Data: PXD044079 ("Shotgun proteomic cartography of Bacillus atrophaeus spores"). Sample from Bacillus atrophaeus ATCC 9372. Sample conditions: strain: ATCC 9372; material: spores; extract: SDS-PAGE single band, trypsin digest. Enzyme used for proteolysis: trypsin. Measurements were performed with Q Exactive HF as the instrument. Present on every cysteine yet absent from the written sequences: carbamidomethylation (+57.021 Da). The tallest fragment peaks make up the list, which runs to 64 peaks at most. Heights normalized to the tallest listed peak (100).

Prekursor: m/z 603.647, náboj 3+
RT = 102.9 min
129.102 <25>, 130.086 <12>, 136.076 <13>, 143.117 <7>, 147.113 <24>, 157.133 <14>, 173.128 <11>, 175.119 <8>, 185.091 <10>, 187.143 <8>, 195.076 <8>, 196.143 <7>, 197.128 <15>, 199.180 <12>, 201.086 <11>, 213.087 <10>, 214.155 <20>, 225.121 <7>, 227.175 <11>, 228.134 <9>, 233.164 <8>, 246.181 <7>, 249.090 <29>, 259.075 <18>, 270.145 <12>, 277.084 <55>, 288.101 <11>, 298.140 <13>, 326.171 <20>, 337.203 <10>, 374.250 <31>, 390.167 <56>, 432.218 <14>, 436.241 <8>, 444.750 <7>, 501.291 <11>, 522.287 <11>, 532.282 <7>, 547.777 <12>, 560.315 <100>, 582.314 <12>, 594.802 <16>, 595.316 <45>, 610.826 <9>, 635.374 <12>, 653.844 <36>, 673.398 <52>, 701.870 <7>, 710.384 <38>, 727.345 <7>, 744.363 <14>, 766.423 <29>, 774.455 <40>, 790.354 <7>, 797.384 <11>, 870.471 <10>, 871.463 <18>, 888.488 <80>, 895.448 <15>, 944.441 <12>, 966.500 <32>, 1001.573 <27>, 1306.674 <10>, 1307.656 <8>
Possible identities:
* M[Oxidation]EILSSMLNTLGEARK 99%
Modifications: oxidation on M1; Elemental formula: C75H133N21O26S2; Bonds covered: 10 of 15; Neutral mass: 1807.919 Da
What each peak is:
ion	m/z
y1	147.11
y3	374.25
y5	560.32
y6	673.40
y6²⁺	337.20
y7	774.46
y8	888.49
y8²⁺	444.75
y9	1001.57
y9²⁺	501.29
y12	1306.67
y12²⁺	653.84
y13²⁺	710.38
b2	277.08
b3	390.17
y1-H2O	129.10
y1-NH3	130.09
y8-H2O	870.47
y8-NH3	871.46
y8-NH3²⁺	436.24
y13-NH3²⁺	701.87
b2-CH4SO	213.09
b2-H2O	259.08
b3-CH4SO	326.17
b7-CH4SO	744.36
b7-H2O	790.35
a2	249.09
parent-CH4SO³⁺	582.31
internal IL-CO	199.18
internal EA	201.09
internal IL	227.18
internal LN	228.13